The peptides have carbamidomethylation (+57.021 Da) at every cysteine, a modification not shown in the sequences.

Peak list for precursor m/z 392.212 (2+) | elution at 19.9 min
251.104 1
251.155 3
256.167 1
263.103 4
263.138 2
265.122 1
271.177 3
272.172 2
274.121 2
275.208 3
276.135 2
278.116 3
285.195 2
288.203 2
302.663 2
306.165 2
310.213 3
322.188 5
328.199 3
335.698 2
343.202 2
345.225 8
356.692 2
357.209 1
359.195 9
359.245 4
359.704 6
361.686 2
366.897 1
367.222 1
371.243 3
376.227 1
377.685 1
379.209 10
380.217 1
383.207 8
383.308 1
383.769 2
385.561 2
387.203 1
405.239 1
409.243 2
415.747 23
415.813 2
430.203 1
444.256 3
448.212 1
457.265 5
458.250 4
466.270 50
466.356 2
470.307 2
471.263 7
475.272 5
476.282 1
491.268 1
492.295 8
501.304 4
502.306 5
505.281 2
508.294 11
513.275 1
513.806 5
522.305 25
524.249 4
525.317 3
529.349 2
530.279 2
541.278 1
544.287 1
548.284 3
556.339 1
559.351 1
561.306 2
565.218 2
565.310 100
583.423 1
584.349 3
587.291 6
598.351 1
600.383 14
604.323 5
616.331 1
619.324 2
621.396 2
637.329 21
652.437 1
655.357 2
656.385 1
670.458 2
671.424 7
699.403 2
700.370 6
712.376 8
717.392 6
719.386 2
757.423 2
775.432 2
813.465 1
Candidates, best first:
1) AFGYGLR, probability 99%
Elemental formula: C37H54N10O9 | Calculated mass: 782.4075 Da | Explained intensity: 31% | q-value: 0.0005 | Source protein: Non-ribosomal peptide synthase MxaA (MXAN_4525, Q1D3T0) | Position in protein: 1420-1426 | Taxon: Myxococcus xanthus | Stretches of unproven order: L6-R7
Ion assignments: 565.31 is y5, 508.29 is y4, 345.23 is y3, 712.38 is y6, 383.21 is parent-H2O 2+, 328.20 is y3-NH3, 271.18 is y2-NH3, 548.28 is y5-NH3, 278.12 is int(GYG), 276.14 is b3, 288.20 is y2, 356.69 is y6 2+

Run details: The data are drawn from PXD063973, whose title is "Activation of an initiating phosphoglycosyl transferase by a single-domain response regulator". Derived from Myxococcus xanthus DK 1622. Sample details: strain: DK1622 background; material: cells. Proteolytic enzyme: trypsin. Measured on Orbitrap Exploris 480 (HCD).